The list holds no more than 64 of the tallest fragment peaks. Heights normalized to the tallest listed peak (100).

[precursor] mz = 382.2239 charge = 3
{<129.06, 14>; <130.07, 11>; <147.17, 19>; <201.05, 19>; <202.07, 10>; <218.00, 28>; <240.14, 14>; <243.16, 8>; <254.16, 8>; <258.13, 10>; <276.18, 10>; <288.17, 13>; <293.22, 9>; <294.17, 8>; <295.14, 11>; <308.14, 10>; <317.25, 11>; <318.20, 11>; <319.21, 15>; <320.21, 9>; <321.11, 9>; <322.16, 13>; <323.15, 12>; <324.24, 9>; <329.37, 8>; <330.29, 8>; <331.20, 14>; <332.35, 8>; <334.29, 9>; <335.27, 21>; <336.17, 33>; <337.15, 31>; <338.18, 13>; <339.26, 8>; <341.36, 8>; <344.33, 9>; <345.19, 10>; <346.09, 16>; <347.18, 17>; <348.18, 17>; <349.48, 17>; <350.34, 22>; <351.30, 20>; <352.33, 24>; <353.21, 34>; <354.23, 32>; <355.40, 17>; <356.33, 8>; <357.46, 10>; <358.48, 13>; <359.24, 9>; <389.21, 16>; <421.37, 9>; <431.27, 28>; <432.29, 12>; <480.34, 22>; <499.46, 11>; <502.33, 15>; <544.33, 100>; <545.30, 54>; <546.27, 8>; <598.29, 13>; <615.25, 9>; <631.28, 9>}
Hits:
- GKKAEELLEK [fairly confident]
Modifications: none
Theoretical neutral mass: 1143.6499 Da
Precursor mass error: -0.1 ppm
Explained intensity: 20%
Bonds covered: 7 of 9
Protein: Large ribosomal subunit protein uL5 (C3747_124g69, A0A2V2V804)
Position in protein: 79-88
Peaks accounted for:
* 147.17 = y1
* 276.18 = y2
* 322.16 = b6^2
* 389.21 = y3
* 480.34 = y8^2
* 502.33 = y4
* 544.33 = y9^2
* 631.28 = y5

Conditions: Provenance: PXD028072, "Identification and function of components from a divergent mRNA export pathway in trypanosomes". Organism of origin: Trypanosoma cruzi Dm28c. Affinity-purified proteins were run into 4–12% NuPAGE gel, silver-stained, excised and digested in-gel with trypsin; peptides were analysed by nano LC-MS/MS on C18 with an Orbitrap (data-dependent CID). Recorded for this sample: strain: Dm28c; treatment: pull-down bait TcSub2. Protein digestion was performed with trypsin. Instrument used: LTQ Orbitrap XL ETD. Fragment m/z values are accurate only to about 0.5.